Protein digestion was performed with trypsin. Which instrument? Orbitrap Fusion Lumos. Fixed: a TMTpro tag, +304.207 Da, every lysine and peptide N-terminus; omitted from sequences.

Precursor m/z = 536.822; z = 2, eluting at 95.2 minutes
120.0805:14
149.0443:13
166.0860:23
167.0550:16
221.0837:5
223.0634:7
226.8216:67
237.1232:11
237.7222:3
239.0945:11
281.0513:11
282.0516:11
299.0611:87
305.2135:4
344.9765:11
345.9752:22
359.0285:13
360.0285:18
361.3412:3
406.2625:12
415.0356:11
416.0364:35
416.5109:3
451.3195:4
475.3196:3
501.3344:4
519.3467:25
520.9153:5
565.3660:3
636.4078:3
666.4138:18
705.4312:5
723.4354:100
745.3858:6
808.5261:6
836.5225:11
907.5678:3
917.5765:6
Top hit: TLFGIAF (prob. 0.65) / TLFGLAF (prob. 0.35)
Leucine and isoleucine cannot be told apart here.
Fragment ions, assuming the first:
imm(F)	120.0805
y1	166.0860
y2	237.1232
whole tag	305.2135
b1	406.2625
b2-H2O	501.3344
b2	519.3467
b3	666.4138
b4-H2O	705.4312
b4	723.4354
a5	808.5261
b5	836.5225